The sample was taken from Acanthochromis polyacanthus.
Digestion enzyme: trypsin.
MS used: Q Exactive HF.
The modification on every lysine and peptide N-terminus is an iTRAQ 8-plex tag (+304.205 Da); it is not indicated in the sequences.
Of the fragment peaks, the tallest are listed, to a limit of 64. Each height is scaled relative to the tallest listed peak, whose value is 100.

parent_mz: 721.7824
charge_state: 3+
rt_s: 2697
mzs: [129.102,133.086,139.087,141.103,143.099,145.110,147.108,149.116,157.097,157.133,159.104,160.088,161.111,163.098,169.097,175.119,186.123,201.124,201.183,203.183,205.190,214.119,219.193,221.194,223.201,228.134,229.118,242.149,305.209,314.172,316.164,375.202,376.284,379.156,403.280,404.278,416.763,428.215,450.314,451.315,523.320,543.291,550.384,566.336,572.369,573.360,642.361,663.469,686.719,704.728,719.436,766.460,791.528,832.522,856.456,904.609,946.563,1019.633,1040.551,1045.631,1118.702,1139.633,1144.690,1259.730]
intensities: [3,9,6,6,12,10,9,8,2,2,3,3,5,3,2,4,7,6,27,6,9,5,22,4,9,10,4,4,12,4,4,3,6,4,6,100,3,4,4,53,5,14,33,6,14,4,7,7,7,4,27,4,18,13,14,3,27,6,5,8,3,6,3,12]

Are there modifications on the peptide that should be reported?
No modification to report.

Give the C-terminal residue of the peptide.
Lysine [K].

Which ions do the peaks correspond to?
| m/z | ion |
|---|---|
| 451.315 | y1+ |
| 550.384 | y2+ |
| 663.469 | y3+ |
| 791.528 | y5+ |
| 904.609 | y6+ |
| 1019.633 | y7+ |
| 1118.702 | y8+ |
| 404.278 | b1+ |
| 572.369 | b3+ |
| 719.436 | b4+ |
| 832.522 | b5+ |
| 946.563 | b6+ |
| 1045.631 | b7+ |
| 1144.690 | b8+ |
| 1259.730 | b9+ |
| 376.284 | a1+ |
| 141.103 | int PA-CO |
| 169.097 | int PA |
| 186.123 | int NV-CO |
| 201.124 | int DI-CO |
| 214.119 | int NV |
| 228.134 | int LN |
| 229.118 | int DI |
| 242.149 | int IAG |
| 314.172 | int VVD |
| 316.164 | int PAF |
| 375.202 | int FLN |
| 428.215 | int NVVD |
| 543.291 | int PAFLN |
| 642.361 | int PAFLNV |
| 305.209 | whole tag |

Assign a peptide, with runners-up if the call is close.
VPAFLNVVDIAGLVK, probability 99%

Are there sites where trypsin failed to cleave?
None.

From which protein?
Obg like ATPase 1 (A0A3Q1GVF9), residues 35 to 49; it is shared, with other genes numbering 1.

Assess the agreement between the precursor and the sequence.
Since the calculated m/z is 721.7836, the error works out to -1.6 ppm.